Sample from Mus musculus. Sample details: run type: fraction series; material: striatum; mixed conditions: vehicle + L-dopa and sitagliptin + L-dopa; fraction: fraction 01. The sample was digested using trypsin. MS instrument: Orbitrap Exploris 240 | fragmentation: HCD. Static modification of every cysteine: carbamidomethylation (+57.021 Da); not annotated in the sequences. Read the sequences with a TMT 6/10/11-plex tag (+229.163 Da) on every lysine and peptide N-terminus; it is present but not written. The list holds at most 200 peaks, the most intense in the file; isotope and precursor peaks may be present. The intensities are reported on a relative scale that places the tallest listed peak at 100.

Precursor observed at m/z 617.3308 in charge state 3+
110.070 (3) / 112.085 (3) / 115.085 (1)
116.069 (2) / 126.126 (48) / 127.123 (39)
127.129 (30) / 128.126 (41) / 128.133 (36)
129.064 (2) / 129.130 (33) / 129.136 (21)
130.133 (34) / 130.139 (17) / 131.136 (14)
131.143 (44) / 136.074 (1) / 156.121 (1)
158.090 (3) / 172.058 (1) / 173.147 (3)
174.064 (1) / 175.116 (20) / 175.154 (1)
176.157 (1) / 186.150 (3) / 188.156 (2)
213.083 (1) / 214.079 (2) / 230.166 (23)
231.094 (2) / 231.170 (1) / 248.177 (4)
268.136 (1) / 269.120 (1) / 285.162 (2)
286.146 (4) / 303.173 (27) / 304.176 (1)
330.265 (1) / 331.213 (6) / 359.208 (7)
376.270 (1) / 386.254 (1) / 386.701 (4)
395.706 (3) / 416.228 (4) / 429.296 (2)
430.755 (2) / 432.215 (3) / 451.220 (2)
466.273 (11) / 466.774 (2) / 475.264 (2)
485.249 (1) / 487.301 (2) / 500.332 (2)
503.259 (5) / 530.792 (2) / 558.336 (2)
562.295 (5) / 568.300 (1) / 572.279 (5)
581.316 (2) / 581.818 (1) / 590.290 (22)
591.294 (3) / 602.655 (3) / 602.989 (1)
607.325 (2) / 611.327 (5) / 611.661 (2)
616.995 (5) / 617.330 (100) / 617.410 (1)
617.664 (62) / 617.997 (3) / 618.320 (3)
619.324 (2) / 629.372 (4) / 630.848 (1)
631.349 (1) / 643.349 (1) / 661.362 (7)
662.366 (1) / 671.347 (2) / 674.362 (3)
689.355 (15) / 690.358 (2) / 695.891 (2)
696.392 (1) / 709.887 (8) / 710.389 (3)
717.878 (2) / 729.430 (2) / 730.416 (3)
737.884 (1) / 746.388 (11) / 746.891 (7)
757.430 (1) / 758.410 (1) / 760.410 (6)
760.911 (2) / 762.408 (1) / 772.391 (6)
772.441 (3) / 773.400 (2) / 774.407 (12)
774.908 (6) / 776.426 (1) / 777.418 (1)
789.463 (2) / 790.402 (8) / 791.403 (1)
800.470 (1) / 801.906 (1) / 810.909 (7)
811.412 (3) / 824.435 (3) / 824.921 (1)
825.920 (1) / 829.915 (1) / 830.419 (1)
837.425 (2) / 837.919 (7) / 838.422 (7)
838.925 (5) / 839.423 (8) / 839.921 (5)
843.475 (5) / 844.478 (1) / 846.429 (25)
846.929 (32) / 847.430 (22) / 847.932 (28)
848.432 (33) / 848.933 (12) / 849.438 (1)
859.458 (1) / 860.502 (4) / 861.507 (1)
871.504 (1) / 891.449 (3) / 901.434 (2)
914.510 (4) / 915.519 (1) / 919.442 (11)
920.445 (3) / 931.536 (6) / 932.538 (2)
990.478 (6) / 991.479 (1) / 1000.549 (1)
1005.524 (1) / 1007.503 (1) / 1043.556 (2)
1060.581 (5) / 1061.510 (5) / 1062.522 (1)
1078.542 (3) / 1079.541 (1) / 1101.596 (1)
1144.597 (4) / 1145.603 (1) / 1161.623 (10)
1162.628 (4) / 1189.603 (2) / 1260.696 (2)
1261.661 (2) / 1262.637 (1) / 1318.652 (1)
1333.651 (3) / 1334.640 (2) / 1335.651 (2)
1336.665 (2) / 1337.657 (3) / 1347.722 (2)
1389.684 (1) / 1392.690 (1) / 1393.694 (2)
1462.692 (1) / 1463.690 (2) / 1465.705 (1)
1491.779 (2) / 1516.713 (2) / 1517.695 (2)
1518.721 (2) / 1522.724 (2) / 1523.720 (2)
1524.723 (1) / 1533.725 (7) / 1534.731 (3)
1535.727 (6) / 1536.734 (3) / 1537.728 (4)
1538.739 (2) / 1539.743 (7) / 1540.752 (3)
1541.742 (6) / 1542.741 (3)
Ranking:
1. EGSSVTEAAKEQR: 0.99
Elemental formula: C71[13C]8H134N20[15N]2O28
Precursor error: -13.0 ppm
Intensity explained: 71%
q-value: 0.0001
Neutral mass: 1848.971 Da
What each peak is:
mz,ion
112.085,Imm-R-NH3
126.126,reporter ion
127.123,reporter ion
127.129,reporter ion
128.126,reporter ion
128.133,reporter ion
129.130,reporter ion
129.136,reporter ion
130.133,reporter ion
130.139,reporter ion
131.136,reporter ion
131.143,reporter ion
158.090,y1-NH3
175.116,y1
213.083,internal TE-H2O
230.166,intact tag
231.094,internal TE
231.170,intact tag+i
285.162,y2-H2O
286.146,y2-NH3
303.173,y2
304.176,y2+i
331.213,a1
359.208,b1
416.228,b2
429.296,internal AK
430.755,y5^2
432.215,y3
466.273,y6^2
466.774,y6^2+i
475.264,a3
485.249,b3-H2O
487.301,internal KE
500.332,internal AAK
503.259,b3
530.792,y7^2
558.336,internal AKE
562.295,a4
572.279,b4-H2O
581.316,y8^2
581.818,y8^2+i
590.290,b4
591.294,b4+i
611.327,p-H2O^3
611.661,p-H2O^3+i
617.330,p^3
617.664,p^3+i
617.997,p^3+2i
629.372,internal EAAK
630.848,y9^2
631.349,y9^2+i
661.362,a5
662.366,a5+i
671.347,b5-H2O
674.362,y10^2
689.355,b5
690.358,b5+i
709.887,b10^2
710.389,b10^2+i
717.878,y11^2
737.884,y12-NH3^2
746.388,y12^2
746.891,y12^2+i
762.408,a6
772.391,b6-H2O
772.441,y4-NH3
773.400,b6-H2O+i
774.407,b11^2
774.908,b11^2+i
789.463,y4
790.402,b6
791.403,b6+i
829.915,b12-NH3^2
830.419,b12-NH3^2+i
843.475,y5-NH3
844.478,y5-NH3+i
860.502,y5
861.507,y5+i
891.449,a7
901.434,b7-H2O
914.510,y6-NH3
915.519,y6-NH3+i
919.442,b7
920.445,b7+i
931.536,y6
932.538,y6+i
990.478,b8
991.479,b8+i
1043.556,y7-NH3
1060.581,y7
1061.510,b9
1062.522,b9+i
1144.597,y8-NH3
1145.603,y8-NH3+i
1161.623,y8
1162.628,y8+i
1260.696,y9
1347.722,y10
1491.779,y12